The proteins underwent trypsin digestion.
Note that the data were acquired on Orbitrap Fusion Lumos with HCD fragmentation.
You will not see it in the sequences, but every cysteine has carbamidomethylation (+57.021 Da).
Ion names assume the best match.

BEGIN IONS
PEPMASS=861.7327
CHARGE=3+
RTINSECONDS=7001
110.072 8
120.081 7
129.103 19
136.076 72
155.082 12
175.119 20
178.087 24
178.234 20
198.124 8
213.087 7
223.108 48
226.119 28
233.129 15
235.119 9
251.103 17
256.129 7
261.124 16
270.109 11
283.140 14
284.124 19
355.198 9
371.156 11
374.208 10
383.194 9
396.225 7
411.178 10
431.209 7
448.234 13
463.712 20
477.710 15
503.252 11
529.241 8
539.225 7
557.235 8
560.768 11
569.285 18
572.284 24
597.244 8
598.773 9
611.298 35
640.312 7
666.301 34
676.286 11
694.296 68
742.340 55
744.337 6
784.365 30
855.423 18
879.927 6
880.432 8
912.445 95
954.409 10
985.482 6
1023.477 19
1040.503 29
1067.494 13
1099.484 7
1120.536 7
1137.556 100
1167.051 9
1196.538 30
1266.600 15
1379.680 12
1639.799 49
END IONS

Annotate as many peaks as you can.
175.119 y1 +R
448.234 y3 +CL
611.298 y4 +Y
742.340 y5 +M
855.423 y6 +L
912.445 y7 +G
1040.503 y8 +Q
1137.556 y9 +P
569.285 y9++
1266.600 y10 +E
1379.680 y11 +L
1639.799 y13 +PY
1167.051 y19++
251.103 b2 +YS
431.209 y3-NH3
1023.477 y8-NH3
1120.536 y9-NH3
560.768 y9-NH3++
879.927 y14-H2O++
223.108 a2
155.082 PG internal
198.124 PQ-CO internal
226.119 PQ internal
233.129 PY-CO internal
235.119 HP internal
261.124 PY internal
283.140 PQG internal
284.124 PGE internal
371.156 SPGE internal
374.208 PYL internal
396.225 PQGL internal
411.178 SWH internal
503.252 PYLE internal
557.235 PGESW internal
694.296 PGESWH internal
110.072 imm H
136.076 imm Y
880.432 y14-H2O++ 13C

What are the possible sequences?
#1 YSPGESWHPYLEPQGLMYCLR: 0.99

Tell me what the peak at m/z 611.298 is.
m/z 611.298 = y4; the last 4 residues (YCLR), charge 1+.